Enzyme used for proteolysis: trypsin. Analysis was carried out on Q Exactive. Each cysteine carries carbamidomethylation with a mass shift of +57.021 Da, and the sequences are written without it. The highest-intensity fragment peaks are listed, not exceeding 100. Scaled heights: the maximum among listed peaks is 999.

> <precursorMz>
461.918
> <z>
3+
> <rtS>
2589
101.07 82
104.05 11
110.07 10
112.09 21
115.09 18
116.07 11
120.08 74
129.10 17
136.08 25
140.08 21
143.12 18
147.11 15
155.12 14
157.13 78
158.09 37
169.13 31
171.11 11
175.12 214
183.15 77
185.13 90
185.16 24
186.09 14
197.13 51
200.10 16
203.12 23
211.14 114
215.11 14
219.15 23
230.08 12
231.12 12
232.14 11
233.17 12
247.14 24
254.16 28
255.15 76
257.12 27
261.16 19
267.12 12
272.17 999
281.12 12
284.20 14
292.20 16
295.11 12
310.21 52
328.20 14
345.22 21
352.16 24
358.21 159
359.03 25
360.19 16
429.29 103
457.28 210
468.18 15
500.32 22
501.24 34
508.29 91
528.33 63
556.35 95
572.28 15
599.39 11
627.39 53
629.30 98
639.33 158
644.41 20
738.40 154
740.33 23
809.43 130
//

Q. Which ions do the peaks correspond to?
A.
272.17 → y2
175.12 → y1
457.28 → b4
358.21 → int(PLF)
211.14 → int(PL)
429.29 → a4
629.30 → y6
556.35 → b5
183.15 → int(PL-28)
255.15 → y2-17
120.08 → immonium F
627.39 → b6
310.21 → b3
197.13 → b2
158.09 → y1-17
501.24 → y4
169.13 → a2
254.16 → y2-18
257.12 → int(AQG)
247.14 → int(FV)
740.33 → y7-17
219.15 → int(FV-28)
112.09 → immonium R-17
261.16 → int(LF)
143.12 → int(VA-28)
292.20 → b3-18
200.10 → int(AQ)
572.28 → y5
186.09 → int(QG)
233.17 → int(LF-28)
230.08 → int(ND)
171.11 → int(VA)
599.39 → a6

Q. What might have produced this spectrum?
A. VPLFVAQGANDPR
Probability correct: 0.99
Apparently also in the isolation window: IAVMYLGR (2+), giving b2 185.13, y2 232.14, b3 284.20, y3 345.22, y4 508.29, y5 639.33, y6 738.40, y7 809.43